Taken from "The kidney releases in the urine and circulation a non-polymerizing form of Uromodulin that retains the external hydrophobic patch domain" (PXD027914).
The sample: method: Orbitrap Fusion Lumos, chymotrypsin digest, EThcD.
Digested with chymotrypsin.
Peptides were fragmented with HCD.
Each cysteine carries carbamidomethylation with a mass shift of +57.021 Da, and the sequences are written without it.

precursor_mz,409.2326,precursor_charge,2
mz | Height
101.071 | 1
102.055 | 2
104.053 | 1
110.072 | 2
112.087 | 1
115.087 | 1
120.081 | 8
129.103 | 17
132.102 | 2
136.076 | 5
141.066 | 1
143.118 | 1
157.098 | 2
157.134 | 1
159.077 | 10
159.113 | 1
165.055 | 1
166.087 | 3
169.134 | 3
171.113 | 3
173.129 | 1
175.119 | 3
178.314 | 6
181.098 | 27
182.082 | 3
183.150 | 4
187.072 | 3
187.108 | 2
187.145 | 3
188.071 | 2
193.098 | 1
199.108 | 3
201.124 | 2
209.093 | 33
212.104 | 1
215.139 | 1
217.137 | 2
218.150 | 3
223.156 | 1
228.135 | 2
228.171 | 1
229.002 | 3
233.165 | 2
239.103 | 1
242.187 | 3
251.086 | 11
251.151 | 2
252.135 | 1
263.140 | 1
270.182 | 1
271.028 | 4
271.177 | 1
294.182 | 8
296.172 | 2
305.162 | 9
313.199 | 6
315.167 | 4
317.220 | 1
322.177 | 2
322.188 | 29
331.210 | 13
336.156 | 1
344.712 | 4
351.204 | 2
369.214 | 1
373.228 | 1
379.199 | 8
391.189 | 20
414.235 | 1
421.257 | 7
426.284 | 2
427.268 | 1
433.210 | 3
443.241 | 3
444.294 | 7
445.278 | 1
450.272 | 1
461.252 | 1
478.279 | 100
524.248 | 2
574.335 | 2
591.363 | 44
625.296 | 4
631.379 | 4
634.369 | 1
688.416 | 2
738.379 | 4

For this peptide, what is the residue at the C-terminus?
F, that is, phenylalanine.

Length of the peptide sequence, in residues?
Its length is 7 residues.

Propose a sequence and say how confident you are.
1. EPIGVRF: 0.99

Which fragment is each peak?
- 102.055: a1+
- 112.087: R-NH3 immonium
- 120.081: F immonium
- 129.103: GV-CO internal
- 143.118: IG-CO internal
- 157.098: GV internal
- 166.087: y1+
- 171.113: IG internal
- 199.108: a2+
- 209.093: b2-H2O+
- 270.182: IGV internal
- 305.162: y2-NH3+
- 313.199: GVR internal
- 322.177: b3-H2O+
- 322.188: y2+
- 344.712: y6++
- 379.199: b4-H2O+
- 421.257: y3+
- 426.284: IGVR internal
- 461.252: y4-NH3+
- 478.279: y4+
- 574.335: y5-NH3+
- 591.363: y5+
- 634.369: b6-H2O+
- 688.416: y6+

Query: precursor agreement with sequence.
Calculation gives m/z 409.2320, hence an error of +1.5 ppm.

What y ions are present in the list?
y1, y2, y3, y4, y5 and y6.

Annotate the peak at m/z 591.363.
Ion y5+ is the peak at m/z 591.363: the last 5 residues (IGVRF), charge 1+.